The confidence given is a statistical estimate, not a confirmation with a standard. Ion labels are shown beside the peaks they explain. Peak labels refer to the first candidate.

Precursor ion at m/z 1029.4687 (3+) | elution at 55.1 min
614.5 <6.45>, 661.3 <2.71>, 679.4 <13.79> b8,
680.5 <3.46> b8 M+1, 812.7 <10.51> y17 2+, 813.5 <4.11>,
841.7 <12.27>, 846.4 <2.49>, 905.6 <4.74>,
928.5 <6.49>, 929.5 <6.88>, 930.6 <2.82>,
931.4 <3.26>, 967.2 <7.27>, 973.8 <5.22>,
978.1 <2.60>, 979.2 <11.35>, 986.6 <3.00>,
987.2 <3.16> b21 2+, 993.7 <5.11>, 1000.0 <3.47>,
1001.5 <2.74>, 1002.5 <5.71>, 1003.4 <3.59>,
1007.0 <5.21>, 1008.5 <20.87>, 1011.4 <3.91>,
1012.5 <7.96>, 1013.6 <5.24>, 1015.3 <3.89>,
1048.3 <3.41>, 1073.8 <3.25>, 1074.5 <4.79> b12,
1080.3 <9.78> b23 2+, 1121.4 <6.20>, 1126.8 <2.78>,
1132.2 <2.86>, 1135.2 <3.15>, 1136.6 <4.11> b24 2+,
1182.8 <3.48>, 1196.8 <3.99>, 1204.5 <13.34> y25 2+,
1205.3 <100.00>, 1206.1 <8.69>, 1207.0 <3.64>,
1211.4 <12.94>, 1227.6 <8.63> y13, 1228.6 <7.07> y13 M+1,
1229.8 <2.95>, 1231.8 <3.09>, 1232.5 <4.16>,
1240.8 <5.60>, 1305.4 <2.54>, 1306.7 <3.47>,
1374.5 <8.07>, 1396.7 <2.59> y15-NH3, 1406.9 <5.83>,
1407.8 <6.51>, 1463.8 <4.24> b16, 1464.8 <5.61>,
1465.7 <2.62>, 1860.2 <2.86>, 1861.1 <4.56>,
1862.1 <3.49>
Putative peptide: GLP(ox)GP(ox)PGAP(ox)GPQGFQGPP(ox)GEP(ox)GEP(ox)GGSGPMGPR (prob. 30%) or GLP(ox)GPP(ox)GAP(ox)GPQGFQGP(ox)P(ox)GEPGEP(ox)GGSGPMGPR (prob. 10%)
The doubt is over which residue is modified.

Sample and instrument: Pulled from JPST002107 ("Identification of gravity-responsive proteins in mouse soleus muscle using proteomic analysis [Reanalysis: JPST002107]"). Biological source: Mus musculus. The proteins underwent trypsin digestion. MS used: LTQ Orbitrap Elite. Fragment masses are of low resolution, good to about 0.5 m/z.